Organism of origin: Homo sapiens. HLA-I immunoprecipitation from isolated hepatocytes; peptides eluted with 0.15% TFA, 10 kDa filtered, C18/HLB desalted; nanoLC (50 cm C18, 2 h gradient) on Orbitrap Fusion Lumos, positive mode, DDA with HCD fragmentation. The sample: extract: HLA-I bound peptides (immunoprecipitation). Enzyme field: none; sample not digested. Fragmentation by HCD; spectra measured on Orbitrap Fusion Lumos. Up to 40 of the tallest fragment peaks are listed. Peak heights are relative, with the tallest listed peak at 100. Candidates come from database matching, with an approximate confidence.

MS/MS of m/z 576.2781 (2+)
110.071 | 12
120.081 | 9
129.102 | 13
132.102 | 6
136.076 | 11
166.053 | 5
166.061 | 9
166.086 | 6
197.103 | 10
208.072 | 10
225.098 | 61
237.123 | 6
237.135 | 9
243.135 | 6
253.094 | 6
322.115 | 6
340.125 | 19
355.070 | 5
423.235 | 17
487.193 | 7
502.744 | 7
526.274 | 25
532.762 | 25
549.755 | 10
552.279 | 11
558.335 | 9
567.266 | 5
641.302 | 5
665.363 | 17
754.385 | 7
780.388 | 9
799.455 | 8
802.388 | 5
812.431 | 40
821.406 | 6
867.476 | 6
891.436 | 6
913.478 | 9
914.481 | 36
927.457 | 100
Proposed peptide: SHDFLETRF 99%
PTMs: none | Monoisotopic mass: 1150.5407 Da | Precursor error: +0.8 ppm | Backbone bonds with an ion: 7 of 8 | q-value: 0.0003 | From protein: F-box only protein 34 (FBXO34, Q9NWN3) | Species: Homo sapiens | Order not fixed by the main ion series: T7-R8
Fragment annotation: y1 (166.086), y3 (423.235), y4 (552.279), y5 (665.363), y6 (812.431), y7 (927.457), y8^2+ (532.762), b2 (225.098), b3 (340.125), b4 (487.193), b3-18 (322.115), a2 (197.103), int. LE (243.135), int. HD (253.094), Imm-H (110.071), Imm-F (120.081)